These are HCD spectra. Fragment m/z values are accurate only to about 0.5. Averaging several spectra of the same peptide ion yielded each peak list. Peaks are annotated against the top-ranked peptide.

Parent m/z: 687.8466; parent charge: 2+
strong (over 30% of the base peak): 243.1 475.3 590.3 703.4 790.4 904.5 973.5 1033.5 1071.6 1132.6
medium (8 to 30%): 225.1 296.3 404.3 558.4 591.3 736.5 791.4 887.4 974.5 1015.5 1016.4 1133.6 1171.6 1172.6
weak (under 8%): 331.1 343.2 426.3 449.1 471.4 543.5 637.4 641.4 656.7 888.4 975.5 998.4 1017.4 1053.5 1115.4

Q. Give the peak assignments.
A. 225.1 -> b2-H2O, 243.1 -> b2, 343.2 -> y7-H2O^2+, 404.3 -> y4, 471.4 -> b4, 475.3 -> y5, 590.3 -> y6, 591.3 -> y6 isotope, 703.4 -> y7, 790.4 -> y8, 791.4 -> y8 isotope, 887.4 -> y9-NH3, 888.4 -> y9-NH3 isotope, 904.5 -> y9, 1015.5 -> y10-H2O, 1033.5 -> y10, 1115.4 -> y11-NH3, 1132.6 -> y11, 1133.6 -> y11 isotope

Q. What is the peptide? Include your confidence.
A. ELVENSLDAGATR
Confidence: 0.99

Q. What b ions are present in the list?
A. b2 and b4.